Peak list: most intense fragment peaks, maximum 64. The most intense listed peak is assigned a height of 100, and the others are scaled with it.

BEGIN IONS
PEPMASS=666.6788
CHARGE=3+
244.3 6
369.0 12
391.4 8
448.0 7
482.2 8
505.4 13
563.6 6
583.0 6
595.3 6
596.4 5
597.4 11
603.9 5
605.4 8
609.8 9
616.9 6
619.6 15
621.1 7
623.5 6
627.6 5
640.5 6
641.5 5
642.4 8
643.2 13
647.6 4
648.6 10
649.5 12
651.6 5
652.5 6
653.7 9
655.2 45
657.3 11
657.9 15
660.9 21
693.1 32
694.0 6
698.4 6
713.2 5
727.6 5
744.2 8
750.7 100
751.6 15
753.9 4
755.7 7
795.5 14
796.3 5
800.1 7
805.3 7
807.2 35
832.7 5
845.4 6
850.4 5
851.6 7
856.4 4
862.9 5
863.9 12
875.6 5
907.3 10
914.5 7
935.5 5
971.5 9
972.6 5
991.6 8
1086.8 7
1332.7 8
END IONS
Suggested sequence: QGSLLDFIDDFVKEFPK, confident, 99%
Modifications: none; Theoretical neutral mass: 1997.0146 Da; Error: -0.0 ppm; Matched intensity: 48%; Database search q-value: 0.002; Precursor neutral mass: 1997.015 Da
Ion assignments:
244.3  y2
391.4  y3
448.0  y7++
482.2  b5-NH3
505.4  y8++
597.4  b6-NH3
619.6  y10++
648.6  y5
660.9  p-H2O+++
693.1  y11++
750.7  y12++
795.5  b14-H2O++
807.2  y13++
863.9  y14++
907.3  y15++
935.5  y16++
971.5  b9-H2O
972.6  b9-H2O isotope
1332.7  b12-H2O

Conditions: The study's record names Bathymodiolus thermophilus and Bathymodiolus azoricus. The sample: material: gill tissue. Protein cleavage by trypsin. Fragment m/z values are accurate only to about 0.5.